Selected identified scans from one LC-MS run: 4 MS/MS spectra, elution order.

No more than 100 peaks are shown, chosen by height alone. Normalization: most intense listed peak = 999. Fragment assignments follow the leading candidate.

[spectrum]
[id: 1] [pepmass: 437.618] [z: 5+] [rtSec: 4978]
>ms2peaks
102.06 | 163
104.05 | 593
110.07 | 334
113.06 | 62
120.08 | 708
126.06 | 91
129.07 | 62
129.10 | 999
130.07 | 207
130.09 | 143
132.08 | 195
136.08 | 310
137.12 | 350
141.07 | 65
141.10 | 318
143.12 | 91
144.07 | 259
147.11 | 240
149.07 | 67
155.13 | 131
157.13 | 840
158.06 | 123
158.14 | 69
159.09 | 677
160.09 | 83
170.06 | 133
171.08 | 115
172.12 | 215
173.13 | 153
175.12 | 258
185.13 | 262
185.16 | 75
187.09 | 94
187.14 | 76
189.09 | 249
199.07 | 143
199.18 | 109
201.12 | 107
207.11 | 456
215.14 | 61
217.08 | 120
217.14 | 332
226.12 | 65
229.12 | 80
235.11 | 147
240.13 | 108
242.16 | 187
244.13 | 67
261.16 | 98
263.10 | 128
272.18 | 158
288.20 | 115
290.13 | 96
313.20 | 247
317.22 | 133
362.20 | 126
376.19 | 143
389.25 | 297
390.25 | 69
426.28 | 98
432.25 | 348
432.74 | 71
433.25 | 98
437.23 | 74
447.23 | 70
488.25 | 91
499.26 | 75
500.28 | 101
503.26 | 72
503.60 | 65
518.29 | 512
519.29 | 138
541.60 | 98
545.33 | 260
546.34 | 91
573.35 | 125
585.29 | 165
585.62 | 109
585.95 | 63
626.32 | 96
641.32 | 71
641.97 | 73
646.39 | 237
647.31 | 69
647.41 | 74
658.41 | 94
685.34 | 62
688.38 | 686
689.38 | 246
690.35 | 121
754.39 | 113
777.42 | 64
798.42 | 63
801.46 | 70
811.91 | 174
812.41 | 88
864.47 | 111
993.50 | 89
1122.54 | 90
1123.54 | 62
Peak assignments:
102.06	imm(E)
104.05	imm(M)
159.09	imm(W)
160.09	imm(W) 13C
175.12	y1
217.14	a2
288.20	y2
389.25	y3
390.25	y3 13C
432.74	y7^2
488.25	y8-H2O^2
500.28	y4-H2O
503.26	y12^3
503.60	y12^3 13C
518.29	y4
519.29	y4 13C
541.60	y13^3
585.29	y14^3
585.62	y14^3 13C
585.95	y14^3 13C2
646.39	y5
647.31	y15^3
690.35	y11^2
754.39	y12^2
777.42	y6
811.91	y13^2
812.41	y13^2 13C
864.47	y7
993.50	y8
1122.54	y9
1123.54	y9 13C
Top hit: MLWMDKEKEESMKETLR
Match probability: 0.99
Molecular formula: C93H154N24O30S3 | Calculated mass: 2183.0425 Da | Bond coverage: 14 of 16 | Observed mass: 2183.054 Da | Residues whose order the peaks leave open: M1-L2, E7-K8

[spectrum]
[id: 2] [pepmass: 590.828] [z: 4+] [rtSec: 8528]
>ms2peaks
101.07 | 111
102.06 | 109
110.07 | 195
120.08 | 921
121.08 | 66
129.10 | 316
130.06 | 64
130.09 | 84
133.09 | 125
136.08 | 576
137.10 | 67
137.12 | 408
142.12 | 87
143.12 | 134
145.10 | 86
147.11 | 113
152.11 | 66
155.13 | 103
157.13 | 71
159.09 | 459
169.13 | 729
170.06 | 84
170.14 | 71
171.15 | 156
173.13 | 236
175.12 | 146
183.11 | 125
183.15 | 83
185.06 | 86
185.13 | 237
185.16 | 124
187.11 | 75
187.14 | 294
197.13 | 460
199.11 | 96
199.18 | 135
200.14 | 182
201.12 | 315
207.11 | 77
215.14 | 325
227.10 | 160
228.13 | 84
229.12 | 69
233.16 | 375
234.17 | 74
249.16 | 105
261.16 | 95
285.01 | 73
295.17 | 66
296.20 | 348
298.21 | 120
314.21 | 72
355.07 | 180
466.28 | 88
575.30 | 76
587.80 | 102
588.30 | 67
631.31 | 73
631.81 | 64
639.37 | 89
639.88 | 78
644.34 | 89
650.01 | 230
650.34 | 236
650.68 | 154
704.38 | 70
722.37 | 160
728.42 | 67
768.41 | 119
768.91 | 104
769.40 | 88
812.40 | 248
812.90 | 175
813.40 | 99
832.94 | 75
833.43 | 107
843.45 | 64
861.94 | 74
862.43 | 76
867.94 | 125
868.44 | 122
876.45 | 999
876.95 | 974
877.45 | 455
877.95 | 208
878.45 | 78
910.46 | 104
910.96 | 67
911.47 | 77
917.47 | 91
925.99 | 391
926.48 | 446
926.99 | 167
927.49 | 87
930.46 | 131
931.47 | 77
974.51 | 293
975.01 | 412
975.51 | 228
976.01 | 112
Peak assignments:
102.06	imm(E)
129.10	y1-H2O
130.09	y1-NH3
136.08	imm(Y)
147.11	y1
187.14	a2
197.13	b2-H2O
215.14	b2
296.20	b3-H2O
314.21	b3
639.37	y11^2
650.01	y17^3
650.34	y17^3 13C
650.68	y17^3 13C2
768.41	y13^2
768.91	y13^2 13C
832.94	y14^2
833.43	y14^2 13C
867.94	y15-NH3^2
868.44	y15-NH3^2 13C
876.45	y15^2
876.95	y15^2 13C
877.45	y15^2 13C2
877.95	y15^2 13C3
917.47	y16-NH3^2
925.99	y16^2
926.48	y16^2 13C
926.99	y16^2 13C2
927.49	y16^2 13C3
974.51	y17^2
975.01	y17^2 13C
975.51	y17^2 13C2
976.01	y17^2 13C3
Top hit: LTVVPVSEEEVREALVRSGYK
Match probability: 0.90
Molecular formula: C104H174N28O34 | Calculated mass: 2359.2747 Da | Bond coverage: 9 of 20 | Observed mass: 2359.283 Da | Residues whose order the peaks leave open: L1-T2, V11-Y20

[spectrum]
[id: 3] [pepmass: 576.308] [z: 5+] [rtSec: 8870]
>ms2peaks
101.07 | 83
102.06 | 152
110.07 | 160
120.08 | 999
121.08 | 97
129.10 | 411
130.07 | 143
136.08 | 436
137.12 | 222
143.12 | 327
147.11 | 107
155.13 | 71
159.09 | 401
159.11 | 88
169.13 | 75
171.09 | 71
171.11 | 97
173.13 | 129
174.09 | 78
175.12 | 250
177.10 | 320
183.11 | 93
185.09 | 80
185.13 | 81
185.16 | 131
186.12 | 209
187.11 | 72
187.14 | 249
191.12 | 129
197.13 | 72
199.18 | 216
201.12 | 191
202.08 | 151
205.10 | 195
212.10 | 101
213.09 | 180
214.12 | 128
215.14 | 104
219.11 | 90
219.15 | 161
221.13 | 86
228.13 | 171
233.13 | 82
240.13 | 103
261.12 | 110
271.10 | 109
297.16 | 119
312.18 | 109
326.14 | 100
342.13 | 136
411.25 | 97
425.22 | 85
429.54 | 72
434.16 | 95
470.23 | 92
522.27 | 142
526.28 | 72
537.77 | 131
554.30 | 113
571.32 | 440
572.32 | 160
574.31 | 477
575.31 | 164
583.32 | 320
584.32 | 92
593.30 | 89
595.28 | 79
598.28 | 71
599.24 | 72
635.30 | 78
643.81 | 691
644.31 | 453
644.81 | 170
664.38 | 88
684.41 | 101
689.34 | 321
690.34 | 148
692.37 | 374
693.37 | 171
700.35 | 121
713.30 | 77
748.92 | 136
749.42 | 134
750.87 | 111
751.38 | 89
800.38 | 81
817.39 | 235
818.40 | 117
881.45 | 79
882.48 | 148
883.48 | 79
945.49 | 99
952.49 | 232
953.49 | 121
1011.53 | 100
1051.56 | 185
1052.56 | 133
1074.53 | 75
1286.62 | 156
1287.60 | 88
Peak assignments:
101.07	imm(Q)
102.06	imm(E)
110.07	imm(H)
136.08	imm(Y)
143.12	a2
171.11	b2
175.12	y1
297.16	b6^2
312.18	y2
342.13	internal PDE
411.25	y3
429.54	y10^3
470.23	internal PDEK
526.28	b10^2
537.77	y8^2
574.31	y4
575.31	y4 13C
593.30	b6
595.28	y9^2
598.28	internal PDEKQ
635.30	y10-NH3^2
643.81	y10^2
644.31	y10^2 13C
644.81	y10^2 13C2
664.38	a7
689.34	y5
690.34	y5 13C
692.37	b7
693.37	b7 13C
700.35	y11^2
750.87	y12^2
751.38	y12^2 13C
817.39	y6
818.40	y6 13C
945.49	y7
952.49	b9
953.49	b9 13C
1051.56	b10
1052.56	b10 13C
1074.53	y8
1286.62	y10
Top hit: GIDIHGVPYVINVTLPDEKQN[Deamidated]YVHR
Match probability: 0.98
Molecular formula: C130H201N35O39 | Calculated mass: 2876.4821 Da | Bond coverage: 17 of 24 | Observed mass: 2876.504 Da | Residues whose order the peaks leave open: G1-I2, D3-G6, P8-Y9, I11-V13

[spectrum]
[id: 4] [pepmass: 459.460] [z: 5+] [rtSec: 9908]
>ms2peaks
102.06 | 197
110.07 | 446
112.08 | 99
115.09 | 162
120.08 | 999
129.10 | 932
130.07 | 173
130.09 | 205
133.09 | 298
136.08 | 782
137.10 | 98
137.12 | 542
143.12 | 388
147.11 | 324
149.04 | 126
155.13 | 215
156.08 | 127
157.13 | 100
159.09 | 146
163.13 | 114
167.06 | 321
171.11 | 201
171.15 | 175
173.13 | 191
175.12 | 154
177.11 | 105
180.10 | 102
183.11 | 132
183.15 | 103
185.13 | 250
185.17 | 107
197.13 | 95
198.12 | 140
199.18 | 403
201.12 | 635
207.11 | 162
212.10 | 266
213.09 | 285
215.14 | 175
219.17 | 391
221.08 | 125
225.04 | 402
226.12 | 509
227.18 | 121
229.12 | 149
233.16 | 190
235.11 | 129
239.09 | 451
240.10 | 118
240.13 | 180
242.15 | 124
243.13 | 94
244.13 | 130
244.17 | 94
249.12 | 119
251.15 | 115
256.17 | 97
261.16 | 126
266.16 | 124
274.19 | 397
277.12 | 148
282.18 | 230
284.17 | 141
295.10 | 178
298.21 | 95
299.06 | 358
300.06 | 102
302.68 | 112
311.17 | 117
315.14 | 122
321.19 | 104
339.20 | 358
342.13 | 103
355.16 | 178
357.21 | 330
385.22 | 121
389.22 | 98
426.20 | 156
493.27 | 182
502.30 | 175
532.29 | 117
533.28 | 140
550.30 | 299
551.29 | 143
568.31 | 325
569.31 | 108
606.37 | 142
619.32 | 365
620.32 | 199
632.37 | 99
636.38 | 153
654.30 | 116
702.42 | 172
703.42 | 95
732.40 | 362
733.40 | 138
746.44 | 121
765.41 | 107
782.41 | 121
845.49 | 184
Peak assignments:
102.06	a1
110.07	imm(H)
120.08	imm(F)
129.10	y1-H2O
130.09	y1-NH3
147.11	y1
207.11	y5^3
240.13	b2-H2O
284.17	y2
339.20	b3-H2O
355.16	internal PQE
357.21	b3
385.22	y3
426.20	internal PQEA
532.29	y4
550.30	b5-H2O
568.31	b5
619.32	y5
620.32	y5 13C
732.40	y6
733.40	y6 13C
765.41	y13^2
845.49	y7
Top hit: EKVPNVPQEALDKLLSFTHK
Match probability: 0.99
Molecular formula: C104H169N27O31 | Calculated mass: 2292.2478 Da | Bond coverage: 10 of 19 | Observed mass: 2292.264 Da | Residues whose order the peaks leave open: E1-V3, P4-N5, V6-P7, Q8-K13

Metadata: The sample was sourced from Homo sapiens. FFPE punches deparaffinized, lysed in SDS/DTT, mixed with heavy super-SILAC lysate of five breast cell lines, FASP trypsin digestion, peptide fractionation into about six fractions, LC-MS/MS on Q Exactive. Sample conditions: material: breast tumour tissue (FFPE) spiked with super-SILAC mix. The proteins underwent trypsin digestion. Ion dissociation was performed by HCD.